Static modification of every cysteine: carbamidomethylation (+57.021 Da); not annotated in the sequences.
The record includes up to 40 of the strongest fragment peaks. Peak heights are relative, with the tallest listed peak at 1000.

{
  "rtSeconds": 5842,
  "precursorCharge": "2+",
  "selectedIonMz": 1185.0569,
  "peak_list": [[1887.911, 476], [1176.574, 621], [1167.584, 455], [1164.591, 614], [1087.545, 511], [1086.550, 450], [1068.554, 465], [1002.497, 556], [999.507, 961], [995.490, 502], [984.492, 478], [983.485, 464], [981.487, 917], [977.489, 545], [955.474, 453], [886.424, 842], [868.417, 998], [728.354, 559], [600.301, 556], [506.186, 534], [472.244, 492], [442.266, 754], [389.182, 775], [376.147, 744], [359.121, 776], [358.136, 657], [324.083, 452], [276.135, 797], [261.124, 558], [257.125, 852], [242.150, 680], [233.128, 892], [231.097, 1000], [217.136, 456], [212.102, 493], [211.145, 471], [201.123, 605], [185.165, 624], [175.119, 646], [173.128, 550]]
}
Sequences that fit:
- TEIQQQSALSLLNGTFDFQND	90%
Elemental formula: C102H157N27O38
Theoretical neutral mass: 2368.1183 Da
Share of listed intensity explained: 56%
Bond coverage: 8 of 20
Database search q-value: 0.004
Organism: Homo sapiens
Precursor neutral mass: 2368.099 Da
Cleavage: one end was not made by the enzyme
Residues whose order the peaks leave open: T1-E2, I3-Q4, S7-A8, L11-F18, Q19-D21
Peak assignments: 376.147 [y3], 231.097 [b2], 472.244 [b4], 600.301 [b5], 728.354 [b6], 886.424 [b8], 999.507 [b9], 1086.550 [b10], 358.136 [y3-H2O], 359.121 [y3-NH3], 506.186 [y4-NH3], 868.417 [b8-H2O], 981.487 [b9-H2O], 1176.574 [prec-NH3(2+)], 173.128 [int LS-CO], 201.123 [int LS], 242.150 [int IQ], 257.125 [int QQ], 276.135 [int FQ], 1087.545 [b10 13C]

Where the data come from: This one is from Homo sapiens. Conditions of this sample: material: cells; extract: anti-Flag immunoprecipitation. Digestion enzyme: trypsin. Instrument and fragmentation method: Q Exactive HF, HCD.